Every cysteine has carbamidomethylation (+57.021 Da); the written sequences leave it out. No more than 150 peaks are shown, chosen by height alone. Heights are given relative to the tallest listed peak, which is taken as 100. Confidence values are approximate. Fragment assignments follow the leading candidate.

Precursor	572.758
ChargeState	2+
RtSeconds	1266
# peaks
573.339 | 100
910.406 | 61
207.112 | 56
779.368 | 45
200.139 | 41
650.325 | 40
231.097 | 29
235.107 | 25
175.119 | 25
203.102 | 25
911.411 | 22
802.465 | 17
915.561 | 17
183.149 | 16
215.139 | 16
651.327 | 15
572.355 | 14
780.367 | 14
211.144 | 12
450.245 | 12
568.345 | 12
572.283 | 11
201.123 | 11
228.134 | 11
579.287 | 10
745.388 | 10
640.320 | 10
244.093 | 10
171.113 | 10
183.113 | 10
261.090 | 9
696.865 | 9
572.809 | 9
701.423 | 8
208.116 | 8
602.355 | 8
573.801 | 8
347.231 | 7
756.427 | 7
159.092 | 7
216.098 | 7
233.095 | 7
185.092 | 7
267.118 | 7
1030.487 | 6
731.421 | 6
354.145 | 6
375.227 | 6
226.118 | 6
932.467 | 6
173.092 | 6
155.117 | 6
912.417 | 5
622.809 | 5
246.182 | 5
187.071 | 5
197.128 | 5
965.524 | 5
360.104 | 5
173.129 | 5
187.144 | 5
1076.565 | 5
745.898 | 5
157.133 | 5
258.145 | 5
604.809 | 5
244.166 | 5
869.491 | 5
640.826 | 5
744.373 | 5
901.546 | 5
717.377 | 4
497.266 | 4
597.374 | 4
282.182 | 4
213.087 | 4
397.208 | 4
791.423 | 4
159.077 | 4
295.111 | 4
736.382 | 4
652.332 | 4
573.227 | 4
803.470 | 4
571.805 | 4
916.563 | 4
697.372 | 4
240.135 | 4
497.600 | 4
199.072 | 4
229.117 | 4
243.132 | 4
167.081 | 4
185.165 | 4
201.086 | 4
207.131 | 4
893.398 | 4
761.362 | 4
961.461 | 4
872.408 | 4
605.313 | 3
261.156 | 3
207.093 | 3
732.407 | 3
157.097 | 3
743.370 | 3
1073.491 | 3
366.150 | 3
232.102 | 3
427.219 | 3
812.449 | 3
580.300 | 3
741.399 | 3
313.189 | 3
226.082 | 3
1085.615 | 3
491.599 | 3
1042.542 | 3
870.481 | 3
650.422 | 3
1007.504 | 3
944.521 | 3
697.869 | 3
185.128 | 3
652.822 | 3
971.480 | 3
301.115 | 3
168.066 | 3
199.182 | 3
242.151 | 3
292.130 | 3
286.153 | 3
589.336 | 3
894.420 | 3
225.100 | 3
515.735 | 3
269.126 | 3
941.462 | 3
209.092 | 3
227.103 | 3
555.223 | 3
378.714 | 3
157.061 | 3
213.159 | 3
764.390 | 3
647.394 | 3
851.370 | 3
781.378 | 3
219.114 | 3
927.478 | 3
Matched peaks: 175.119 y1 | 450.245 y3 | 579.287 y4 | 650.325 y5 | 779.368 y6 | 910.406 y7 | 235.107 b2 | 366.150 b3 | 286.153 y2-NH3 | 761.362 y6-H2O | 207.112 a2 | 208.116 a2 M+1 | 651.327 y5 M+1 | 652.332 y5 M+2 | 780.367 y6 M+1 | 911.411 y7 M+1 | 912.417 y7 M+2
Call: AYMEAEFQR
Match confidence: very strong
Molecular formula: C50H73N13O16S
Intensity explained: 29%
Bond coverage: 6 of 8
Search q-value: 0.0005
Precursor neutral mass: 1143.501 Da

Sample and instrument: The sample analysed here came from Nicotiana benthamiana. Recorded for this sample: material: leaf. Enzymatic digestion was performed using trypsin. The instrument in this experiment was Q Exactive; ions were fragmented by HCD.